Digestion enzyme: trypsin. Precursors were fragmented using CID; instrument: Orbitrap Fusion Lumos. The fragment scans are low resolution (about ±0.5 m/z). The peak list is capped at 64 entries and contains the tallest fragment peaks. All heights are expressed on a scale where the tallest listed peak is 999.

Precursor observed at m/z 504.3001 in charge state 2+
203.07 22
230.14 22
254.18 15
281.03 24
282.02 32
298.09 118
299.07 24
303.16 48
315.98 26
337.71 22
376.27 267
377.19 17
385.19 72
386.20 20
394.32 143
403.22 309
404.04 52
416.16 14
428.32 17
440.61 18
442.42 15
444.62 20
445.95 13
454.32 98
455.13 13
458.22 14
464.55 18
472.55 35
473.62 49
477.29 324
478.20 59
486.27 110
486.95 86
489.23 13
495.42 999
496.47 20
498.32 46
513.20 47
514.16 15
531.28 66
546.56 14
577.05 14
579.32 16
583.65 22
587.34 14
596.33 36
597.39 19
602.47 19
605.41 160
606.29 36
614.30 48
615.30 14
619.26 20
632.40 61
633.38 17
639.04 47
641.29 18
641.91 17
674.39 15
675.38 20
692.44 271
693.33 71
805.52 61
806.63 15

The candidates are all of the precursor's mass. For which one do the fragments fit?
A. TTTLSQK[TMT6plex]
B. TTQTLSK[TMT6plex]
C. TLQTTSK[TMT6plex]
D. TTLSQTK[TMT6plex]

Chosen: D (TTLSQTK[TMT6plex]). Counting the matched b and y ions gives 5 for A, 5 for B, 3 for C and 10 for D.

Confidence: very high
Identified fragments:
- y1 +K[TMT6plex], 376.27
- y2 +T, 477.29
- y3 +Q, 605.41
- y4 +S, 692.44
- y5 +L, 805.52
- b2 +TT, 203.07
- b4 +LS, 403.22
- b5 +Q, 531.28
- b6 +T, 632.40
- y4-NH3, 675.38
- y5-H2O++, 394.32
- b3-H2O, 298.09
- b4-H2O, 385.19
- b5-H2O, 513.20
- b6-H2O, 614.30
- precursor-H2O++, 495.42
- y1 M+1, 377.19
- b4-H2O M+1, 386.20
- b4 M+1, 404.04
- y2 M+1, 478.20
- b5-H2O M+1, 514.16
- y3 M+1, 606.29
- b6 M+1, 633.38
- y4 M+1, 693.33
- y5 M+1, 806.63